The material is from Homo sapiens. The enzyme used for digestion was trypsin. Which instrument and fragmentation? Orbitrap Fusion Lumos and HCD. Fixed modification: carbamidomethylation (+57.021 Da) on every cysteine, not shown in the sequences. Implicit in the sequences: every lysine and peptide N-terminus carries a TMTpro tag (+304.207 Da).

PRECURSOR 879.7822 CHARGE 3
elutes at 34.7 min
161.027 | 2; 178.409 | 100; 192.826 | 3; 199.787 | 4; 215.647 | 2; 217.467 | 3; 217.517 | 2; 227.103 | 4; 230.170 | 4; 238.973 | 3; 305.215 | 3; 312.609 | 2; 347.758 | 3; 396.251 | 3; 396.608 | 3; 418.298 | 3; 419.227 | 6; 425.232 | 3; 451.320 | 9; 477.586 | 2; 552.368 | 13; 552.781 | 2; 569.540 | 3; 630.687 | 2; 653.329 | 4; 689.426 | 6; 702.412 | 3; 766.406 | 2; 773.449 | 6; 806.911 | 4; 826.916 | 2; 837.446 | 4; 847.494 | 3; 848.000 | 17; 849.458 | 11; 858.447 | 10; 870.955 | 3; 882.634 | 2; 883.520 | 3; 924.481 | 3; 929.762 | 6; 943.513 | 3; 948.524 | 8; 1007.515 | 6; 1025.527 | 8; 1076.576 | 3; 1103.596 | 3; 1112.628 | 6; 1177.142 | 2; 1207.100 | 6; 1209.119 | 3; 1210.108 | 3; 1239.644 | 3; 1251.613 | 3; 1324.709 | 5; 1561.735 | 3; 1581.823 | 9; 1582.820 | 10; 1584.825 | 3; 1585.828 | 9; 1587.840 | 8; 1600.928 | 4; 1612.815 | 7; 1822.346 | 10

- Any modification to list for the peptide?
  Yes, this peptide has oxidation on M4.

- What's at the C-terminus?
  Lysine, i.e. K.

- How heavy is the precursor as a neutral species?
  The value is 2636.325 Da, the product of (m/z − 1.00728) and 3.

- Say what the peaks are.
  [(552.368, "y2"), (849.458, "y4"), (858.447, "prec-CH4SO+++"), (451.320, "y1"), (948.524, "y5"), (1025.527, "b8"), (1612.815, "y10"), (689.426, "y3"), (1007.515, "b8-H2O"), (773.449, "b6-CH4SO"), (806.911, "y10++"), (653.329, "b4"), (837.446, "b6"), (702.412, "b5-CH4SO"), (1239.644, "y7"), (425.232, "y4++"), (1076.576, "y6"), (305.215, "tag ion"), (924.481, "b7"), (1251.613, "b10"), (1561.735, "b12"), (766.406, "b5")]

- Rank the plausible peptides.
  1) GGSM(+15.99)LASTPEFYQVCHTK (0.99)

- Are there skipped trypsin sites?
  It has none.

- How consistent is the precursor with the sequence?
  By calculation the m/z is 879.7814, which means an error of +0.9 ppm.